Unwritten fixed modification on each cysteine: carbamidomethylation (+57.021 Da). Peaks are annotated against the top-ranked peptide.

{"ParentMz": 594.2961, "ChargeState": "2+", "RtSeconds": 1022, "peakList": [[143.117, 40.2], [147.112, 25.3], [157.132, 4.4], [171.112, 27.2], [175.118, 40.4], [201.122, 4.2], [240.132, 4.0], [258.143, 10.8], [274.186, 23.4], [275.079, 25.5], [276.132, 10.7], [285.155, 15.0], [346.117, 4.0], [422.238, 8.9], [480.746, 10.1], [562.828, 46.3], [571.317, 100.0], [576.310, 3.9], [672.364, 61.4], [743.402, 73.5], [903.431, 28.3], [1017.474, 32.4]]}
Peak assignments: 175.118 y1, 274.186 y2, 571.317 y5, 672.364 y6, 743.402 y7, 903.431 y8, 1017.474 y9, 171.112 b2, 285.155 b3, 143.117 a2, 275.079 int(NC), 346.117 int(NCA)
Call: AVNCATPAEVR, 0.99
Calculated mass: 1186.5765 Da | Error: +1.0 ppm | Intensity explained: 79% | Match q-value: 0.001

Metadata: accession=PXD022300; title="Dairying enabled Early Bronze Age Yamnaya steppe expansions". Recorded for this sample: organism: Homo sapiens; material: dental calculus (ancient). enzyme=trypsin. Analysis was carried out on Q Exactive HF.